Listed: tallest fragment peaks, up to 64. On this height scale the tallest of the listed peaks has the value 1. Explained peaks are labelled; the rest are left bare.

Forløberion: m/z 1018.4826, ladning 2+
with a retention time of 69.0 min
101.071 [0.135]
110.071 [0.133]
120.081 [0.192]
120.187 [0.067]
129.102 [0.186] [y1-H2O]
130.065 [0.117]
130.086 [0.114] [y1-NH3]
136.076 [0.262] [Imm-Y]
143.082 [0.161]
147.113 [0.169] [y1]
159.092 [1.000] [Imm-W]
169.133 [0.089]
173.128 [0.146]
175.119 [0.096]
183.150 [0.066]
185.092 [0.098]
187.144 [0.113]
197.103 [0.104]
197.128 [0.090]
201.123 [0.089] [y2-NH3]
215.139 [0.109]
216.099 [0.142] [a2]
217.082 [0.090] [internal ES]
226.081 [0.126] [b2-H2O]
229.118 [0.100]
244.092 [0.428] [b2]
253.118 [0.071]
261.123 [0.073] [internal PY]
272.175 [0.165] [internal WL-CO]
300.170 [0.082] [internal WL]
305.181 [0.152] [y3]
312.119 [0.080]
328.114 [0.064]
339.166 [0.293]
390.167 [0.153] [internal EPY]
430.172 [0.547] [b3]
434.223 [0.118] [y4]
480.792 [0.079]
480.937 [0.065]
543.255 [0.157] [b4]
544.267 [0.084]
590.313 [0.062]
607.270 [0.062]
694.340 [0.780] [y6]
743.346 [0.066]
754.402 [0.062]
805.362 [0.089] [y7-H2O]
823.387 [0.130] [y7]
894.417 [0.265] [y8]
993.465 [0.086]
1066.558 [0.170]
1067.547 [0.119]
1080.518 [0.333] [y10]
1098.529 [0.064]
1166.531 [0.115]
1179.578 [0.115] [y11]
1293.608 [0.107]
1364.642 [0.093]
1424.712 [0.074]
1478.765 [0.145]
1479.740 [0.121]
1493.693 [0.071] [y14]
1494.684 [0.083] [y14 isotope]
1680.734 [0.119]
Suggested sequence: NEWLEANVSVAEPYESAK, 0.99
PTMs: none | Calculated mass: 2034.9535 Da | Share of listed intensity explained: 60% | Bonds covered: 11 of 17 | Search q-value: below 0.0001 | Protein match: LD24714p (Prp40, Q9VQK5) | Position in protein: 588-605 | Protein's organism: Drosophila melanogaster | Observed mass: 2034.951 Da | Order taken from the database: N1-E2, E5-N7, S9-V10, P13-Y14, S16-A17

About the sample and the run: The sample was taken from Drosophila melanogaster. Digestion of the proteins employed trypsin. Instrument: Q Exactive; fragmentation: HCD.